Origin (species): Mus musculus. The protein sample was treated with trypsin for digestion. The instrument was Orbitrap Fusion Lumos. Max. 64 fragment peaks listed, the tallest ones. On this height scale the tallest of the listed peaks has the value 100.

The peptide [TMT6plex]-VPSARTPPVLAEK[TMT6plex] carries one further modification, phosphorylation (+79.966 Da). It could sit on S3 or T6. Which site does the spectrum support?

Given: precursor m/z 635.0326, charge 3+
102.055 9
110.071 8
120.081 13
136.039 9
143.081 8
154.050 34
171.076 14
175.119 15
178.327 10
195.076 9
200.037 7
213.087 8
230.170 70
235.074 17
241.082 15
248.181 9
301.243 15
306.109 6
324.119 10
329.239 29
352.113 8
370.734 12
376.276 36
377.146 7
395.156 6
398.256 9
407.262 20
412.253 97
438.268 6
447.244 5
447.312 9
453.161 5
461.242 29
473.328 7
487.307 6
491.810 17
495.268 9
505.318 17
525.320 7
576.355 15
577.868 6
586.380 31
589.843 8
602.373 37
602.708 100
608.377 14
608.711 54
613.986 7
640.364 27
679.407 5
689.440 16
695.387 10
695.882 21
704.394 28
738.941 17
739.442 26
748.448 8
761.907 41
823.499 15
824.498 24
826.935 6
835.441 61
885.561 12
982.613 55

Evidence: b5++ at 370.734 and y10++ at 695.882. Fits T6. Does not fit S3. Answer: T6 ([TMT6plex]-VPSART[Phospho]PPVLAEK[TMT6plex]).

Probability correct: 95%
Peak annotations: [(376.28, "y1+"), (505.32, "y2+"), (576.36, "y3+"), (689.44, "y4+"), (885.56, "y6+"), (982.61, "y7+"), (491.81, "y7++"), (695.88, "y10++"), (329.24, "b1+"), (370.73, "b5++"), (461.24, "b6++"), (487.31, "y2-H2O+"), (738.94, "y12-H3PO4++"), (823.50, "b6-H3PO4+"), (412.25, "b6-H3PO4++"), (301.24, "a1+"), (602.37, "parent-H3PO4+++"), (102.06, "E immonium"), (230.17, "intact tag"), (739.44, "y12-H3PO4++ 13C")]